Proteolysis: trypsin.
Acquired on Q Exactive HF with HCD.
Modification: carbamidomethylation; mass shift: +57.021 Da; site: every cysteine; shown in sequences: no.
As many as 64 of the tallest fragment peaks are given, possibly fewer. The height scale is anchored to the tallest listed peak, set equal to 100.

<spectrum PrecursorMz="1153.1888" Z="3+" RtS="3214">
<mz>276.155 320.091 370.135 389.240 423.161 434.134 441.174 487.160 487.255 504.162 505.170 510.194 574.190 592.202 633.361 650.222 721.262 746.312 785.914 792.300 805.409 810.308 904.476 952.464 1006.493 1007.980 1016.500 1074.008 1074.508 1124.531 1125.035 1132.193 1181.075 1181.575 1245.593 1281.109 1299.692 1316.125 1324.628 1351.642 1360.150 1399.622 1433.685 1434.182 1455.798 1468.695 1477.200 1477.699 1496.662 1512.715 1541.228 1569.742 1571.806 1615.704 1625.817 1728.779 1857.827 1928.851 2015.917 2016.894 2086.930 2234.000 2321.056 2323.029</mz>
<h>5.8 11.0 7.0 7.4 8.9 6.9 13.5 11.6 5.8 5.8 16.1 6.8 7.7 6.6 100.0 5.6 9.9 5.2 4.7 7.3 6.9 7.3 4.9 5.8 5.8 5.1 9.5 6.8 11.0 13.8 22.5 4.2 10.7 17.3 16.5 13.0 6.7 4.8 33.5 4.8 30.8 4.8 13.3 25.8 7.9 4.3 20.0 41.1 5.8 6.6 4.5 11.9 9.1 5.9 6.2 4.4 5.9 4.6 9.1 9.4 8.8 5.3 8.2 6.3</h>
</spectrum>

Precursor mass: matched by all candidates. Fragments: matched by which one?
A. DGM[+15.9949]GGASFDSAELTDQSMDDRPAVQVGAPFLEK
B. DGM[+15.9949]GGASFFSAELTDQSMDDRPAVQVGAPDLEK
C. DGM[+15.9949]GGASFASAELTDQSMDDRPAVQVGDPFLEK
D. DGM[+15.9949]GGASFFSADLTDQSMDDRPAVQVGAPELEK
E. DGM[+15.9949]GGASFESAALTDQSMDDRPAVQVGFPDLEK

C fits best.

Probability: 0.99
Explained peaks: 276.155 = y2, 389.240 = y3, 633.361 = y5, 805.409 = y7, 904.476 = y8, 1299.692 = y12, 1455.798 = y13, 785.914 = y14²⁺, 952.464 = y17²⁺, 1016.500 = y18²⁺, 1074.008 = y19²⁺, 1124.531 = y20²⁺, 1181.075 = y21²⁺, 1245.593 = y22²⁺, 1281.109 = y23²⁺, 1324.628 = y24²⁺, 1360.150 = y25²⁺, 1433.685 = y26²⁺, 1477.200 = y27²⁺, 1512.715 = y28²⁺, 1541.228 = y29²⁺, 1569.742 = y30²⁺, 320.091 = b3, 434.134 = b5, 505.170 = b6, 592.202 = b7, 810.308 = b9, 1007.980 = y18-NH3²⁺, 1316.125 = y24-NH3²⁺, 1351.642 = y25-NH3²⁺, 1468.695 = y27-NH3²⁺, 370.135 = b5-CH4SO, 441.174 = b6-CH4SO, 487.160 = b6-H2O, 574.190 = b7-H2O, 721.262 = b8-H2O, 746.312 = b9-CH4SO, 792.300 = b9-H2O, 487.255 = int. PFLE, 1074.508 = y19²⁺ 13C, 1125.035 = y20²⁺ 13C, 1181.575 = y21²⁺ 13C, 1434.182 = y26²⁺ 13C, 1477.699 = y27²⁺ 13C